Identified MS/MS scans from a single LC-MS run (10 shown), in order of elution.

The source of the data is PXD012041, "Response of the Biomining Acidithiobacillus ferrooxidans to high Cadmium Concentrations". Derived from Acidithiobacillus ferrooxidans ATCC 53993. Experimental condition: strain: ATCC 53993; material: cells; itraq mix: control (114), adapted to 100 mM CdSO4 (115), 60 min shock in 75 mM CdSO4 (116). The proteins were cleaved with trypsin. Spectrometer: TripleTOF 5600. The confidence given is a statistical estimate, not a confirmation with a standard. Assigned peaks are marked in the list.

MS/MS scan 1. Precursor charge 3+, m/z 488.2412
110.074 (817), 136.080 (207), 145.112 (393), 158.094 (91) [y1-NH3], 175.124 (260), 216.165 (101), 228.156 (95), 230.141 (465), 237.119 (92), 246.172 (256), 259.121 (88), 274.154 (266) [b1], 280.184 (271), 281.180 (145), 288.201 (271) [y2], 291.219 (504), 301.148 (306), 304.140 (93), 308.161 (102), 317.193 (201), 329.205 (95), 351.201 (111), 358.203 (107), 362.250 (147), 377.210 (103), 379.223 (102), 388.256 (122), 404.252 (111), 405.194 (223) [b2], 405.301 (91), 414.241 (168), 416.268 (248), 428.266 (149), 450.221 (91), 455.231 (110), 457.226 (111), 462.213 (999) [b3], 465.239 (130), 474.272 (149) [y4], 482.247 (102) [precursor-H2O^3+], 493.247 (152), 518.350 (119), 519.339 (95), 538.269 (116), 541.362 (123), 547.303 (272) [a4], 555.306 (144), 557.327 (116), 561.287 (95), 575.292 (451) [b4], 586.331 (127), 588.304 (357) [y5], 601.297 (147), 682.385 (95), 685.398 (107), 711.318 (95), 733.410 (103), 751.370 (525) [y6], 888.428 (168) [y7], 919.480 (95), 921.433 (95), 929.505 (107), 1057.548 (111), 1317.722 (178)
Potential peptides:
1) (+144.10)-EMGIHYNGEIR (high, 99%)

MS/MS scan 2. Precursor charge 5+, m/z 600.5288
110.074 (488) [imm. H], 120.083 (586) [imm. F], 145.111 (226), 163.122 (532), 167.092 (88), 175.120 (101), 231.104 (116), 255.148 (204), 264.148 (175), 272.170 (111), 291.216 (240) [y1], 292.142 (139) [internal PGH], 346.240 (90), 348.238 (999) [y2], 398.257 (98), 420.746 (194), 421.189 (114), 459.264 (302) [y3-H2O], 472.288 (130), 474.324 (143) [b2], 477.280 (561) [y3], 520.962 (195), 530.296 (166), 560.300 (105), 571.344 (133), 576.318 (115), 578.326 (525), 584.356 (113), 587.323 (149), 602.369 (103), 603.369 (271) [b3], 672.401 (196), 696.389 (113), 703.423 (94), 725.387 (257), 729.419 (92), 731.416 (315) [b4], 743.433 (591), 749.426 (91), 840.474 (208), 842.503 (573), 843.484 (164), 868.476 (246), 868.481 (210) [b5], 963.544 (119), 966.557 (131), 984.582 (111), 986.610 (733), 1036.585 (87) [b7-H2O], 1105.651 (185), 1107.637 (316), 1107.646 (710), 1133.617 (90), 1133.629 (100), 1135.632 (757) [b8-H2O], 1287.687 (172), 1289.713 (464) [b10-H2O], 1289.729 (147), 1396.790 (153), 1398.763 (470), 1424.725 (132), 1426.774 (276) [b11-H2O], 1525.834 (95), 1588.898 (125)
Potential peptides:
1) (+144.10)-GK(+144.10)EQHVSVPGHTIEK(+144.10)DTFVEGK(+144.10) (fairly high, 90%)

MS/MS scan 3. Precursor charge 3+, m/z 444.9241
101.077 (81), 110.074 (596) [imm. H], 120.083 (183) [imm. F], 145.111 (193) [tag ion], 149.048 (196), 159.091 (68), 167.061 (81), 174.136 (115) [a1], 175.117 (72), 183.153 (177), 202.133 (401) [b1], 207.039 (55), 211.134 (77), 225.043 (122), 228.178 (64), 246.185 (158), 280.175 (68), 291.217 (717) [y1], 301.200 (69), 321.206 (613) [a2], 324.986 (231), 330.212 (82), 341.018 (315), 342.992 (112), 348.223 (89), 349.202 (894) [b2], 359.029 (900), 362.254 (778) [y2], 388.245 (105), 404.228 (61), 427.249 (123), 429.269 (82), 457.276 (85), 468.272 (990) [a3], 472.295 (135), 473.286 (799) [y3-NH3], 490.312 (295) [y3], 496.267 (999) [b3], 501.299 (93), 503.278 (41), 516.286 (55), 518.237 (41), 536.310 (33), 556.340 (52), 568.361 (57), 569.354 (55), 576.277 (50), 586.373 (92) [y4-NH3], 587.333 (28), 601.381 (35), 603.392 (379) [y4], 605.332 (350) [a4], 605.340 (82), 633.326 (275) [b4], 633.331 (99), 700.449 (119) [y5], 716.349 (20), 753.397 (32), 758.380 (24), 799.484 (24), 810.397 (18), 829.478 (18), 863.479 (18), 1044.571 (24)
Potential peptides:
1) (+144.10)-GFFHPLQAK(+144.10) (high, 99%)

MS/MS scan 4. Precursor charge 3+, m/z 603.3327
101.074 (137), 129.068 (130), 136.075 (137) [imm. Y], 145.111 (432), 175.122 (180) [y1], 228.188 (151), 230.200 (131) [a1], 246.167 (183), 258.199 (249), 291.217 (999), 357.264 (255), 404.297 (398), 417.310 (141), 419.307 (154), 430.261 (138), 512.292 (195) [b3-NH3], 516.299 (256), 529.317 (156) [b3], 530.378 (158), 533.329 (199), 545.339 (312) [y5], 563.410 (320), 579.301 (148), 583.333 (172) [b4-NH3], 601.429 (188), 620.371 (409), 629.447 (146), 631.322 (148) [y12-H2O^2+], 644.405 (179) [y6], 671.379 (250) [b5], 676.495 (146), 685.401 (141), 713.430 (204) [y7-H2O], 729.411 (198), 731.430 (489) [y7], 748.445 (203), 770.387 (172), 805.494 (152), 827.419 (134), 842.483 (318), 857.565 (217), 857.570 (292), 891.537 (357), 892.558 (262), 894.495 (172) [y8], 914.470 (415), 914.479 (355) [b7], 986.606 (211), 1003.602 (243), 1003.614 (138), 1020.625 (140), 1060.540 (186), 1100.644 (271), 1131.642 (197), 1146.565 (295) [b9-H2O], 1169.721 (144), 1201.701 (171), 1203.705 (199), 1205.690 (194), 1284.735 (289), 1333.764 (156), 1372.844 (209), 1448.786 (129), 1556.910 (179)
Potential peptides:
1) (+144.10)-IRDAAQDYSVVVATR (fairly high, 90%)

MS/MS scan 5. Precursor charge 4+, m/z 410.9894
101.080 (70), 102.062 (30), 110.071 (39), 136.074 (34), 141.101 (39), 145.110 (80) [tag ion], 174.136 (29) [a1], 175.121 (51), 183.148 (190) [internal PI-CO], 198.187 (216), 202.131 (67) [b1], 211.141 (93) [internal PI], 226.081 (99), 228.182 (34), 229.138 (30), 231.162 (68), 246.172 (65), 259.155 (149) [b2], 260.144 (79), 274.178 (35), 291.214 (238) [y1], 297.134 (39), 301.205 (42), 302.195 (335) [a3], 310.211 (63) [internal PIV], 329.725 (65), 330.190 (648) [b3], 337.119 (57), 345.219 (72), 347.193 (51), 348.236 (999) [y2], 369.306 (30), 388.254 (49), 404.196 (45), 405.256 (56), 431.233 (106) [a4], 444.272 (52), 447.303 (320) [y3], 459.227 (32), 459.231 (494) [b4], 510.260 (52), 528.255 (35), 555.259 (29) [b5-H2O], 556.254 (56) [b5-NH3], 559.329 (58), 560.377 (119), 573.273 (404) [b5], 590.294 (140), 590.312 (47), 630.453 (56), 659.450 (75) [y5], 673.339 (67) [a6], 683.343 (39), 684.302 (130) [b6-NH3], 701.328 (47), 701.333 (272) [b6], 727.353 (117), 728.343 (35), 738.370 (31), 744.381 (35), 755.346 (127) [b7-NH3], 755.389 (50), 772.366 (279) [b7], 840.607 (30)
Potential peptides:
1) (+144.10)-GGAENQAPIVLVGK(+144.10) (high, 99%)

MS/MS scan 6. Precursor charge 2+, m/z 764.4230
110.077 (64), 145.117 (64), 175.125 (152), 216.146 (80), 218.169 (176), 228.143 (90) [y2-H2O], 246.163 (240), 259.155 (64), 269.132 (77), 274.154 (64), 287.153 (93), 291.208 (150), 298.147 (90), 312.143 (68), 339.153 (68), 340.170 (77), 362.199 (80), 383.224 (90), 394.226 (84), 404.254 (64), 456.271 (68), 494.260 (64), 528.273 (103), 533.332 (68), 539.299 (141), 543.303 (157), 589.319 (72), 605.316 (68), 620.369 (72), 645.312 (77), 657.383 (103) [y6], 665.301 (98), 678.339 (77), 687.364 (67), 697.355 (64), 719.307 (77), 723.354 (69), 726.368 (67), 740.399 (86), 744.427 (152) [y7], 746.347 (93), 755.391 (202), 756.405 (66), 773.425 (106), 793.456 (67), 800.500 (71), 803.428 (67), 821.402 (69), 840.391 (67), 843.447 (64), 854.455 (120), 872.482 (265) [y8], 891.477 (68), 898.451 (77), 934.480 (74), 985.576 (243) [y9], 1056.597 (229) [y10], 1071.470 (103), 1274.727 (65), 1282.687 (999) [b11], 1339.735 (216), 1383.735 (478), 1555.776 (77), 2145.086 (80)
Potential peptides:
1) (+144.10)-TPEALQSALVQAR (fairly high, 90%)

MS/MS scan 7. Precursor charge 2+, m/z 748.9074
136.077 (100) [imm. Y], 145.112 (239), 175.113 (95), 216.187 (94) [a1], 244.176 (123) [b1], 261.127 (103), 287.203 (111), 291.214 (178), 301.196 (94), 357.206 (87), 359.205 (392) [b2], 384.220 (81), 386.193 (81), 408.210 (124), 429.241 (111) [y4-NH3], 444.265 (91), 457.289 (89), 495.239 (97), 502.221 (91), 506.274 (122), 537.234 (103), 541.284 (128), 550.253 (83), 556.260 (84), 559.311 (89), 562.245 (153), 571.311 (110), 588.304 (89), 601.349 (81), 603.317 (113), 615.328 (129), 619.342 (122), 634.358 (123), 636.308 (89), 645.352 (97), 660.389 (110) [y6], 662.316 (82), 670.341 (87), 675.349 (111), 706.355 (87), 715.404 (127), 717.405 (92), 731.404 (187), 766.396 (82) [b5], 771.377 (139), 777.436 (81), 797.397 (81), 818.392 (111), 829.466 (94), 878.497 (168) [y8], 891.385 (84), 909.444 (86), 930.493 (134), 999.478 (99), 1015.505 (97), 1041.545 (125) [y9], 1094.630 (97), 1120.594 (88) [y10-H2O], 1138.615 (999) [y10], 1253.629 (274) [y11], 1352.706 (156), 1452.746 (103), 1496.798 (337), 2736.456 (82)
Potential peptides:
1) (+144.10)-VDPYFATLGTLR (fairly high, 90%)

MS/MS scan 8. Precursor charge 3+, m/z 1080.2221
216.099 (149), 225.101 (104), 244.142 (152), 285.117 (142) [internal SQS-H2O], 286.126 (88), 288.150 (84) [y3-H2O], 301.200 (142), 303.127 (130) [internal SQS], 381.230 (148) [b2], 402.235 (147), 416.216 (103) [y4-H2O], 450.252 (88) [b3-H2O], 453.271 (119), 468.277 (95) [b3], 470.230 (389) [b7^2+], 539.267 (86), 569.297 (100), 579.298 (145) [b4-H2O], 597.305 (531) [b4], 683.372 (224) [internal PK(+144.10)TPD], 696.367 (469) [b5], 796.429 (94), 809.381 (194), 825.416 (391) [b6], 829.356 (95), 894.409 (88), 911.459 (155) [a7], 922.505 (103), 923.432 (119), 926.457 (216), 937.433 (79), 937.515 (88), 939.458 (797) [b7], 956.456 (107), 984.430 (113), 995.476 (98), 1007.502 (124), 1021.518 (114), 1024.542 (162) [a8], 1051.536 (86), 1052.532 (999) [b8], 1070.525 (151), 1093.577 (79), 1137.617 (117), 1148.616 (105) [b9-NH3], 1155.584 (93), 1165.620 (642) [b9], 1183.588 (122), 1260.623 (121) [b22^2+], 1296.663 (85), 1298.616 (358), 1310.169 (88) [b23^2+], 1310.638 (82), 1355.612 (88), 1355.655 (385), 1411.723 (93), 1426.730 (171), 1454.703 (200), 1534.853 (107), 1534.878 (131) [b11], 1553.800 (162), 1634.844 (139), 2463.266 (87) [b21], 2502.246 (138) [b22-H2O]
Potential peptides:
1) (+144.10)-VHSEVENILPK(+144.10)TPDAGDSGLDGVVSQSLS (fairly high, 90%)

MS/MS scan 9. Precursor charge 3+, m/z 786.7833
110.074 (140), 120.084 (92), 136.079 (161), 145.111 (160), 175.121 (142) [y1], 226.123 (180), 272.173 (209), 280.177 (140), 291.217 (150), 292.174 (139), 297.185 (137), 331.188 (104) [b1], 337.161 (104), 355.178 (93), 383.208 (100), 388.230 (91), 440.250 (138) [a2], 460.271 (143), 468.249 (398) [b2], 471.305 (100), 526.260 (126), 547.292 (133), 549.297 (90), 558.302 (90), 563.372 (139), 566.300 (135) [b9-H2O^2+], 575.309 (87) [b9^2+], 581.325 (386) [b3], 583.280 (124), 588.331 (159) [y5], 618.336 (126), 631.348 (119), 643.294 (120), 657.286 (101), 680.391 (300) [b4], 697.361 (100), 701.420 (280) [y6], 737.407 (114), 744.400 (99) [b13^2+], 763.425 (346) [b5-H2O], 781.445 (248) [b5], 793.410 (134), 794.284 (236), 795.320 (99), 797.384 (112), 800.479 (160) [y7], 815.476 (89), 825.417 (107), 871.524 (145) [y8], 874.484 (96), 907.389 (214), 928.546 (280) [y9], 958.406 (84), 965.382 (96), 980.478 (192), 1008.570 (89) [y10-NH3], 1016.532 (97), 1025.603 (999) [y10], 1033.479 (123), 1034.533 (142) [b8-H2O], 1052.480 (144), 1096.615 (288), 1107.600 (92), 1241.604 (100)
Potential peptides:
1) (+144.10)-WHIVTPSSPLAPGAVLQLTAR (high, 99%)

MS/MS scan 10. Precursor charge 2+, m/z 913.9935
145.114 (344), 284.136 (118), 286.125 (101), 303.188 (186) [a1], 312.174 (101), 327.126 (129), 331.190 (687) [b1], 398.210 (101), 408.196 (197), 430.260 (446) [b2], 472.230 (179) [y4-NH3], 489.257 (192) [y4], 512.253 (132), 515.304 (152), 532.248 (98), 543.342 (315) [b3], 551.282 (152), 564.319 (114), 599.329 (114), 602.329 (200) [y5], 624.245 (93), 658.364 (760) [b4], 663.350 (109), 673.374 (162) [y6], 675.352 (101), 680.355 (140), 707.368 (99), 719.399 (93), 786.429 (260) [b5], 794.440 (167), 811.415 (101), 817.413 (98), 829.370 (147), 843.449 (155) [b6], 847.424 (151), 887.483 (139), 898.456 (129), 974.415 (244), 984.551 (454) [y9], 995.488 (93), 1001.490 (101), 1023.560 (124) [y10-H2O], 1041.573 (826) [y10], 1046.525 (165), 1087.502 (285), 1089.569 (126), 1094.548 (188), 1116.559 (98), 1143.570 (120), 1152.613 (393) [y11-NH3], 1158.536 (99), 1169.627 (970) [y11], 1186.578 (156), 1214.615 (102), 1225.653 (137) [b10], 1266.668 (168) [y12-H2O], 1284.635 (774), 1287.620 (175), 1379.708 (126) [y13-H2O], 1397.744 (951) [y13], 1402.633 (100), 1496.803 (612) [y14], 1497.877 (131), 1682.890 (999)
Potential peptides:
1) (+144.10)-WVLDQGPTIALWGAR (high, 99%)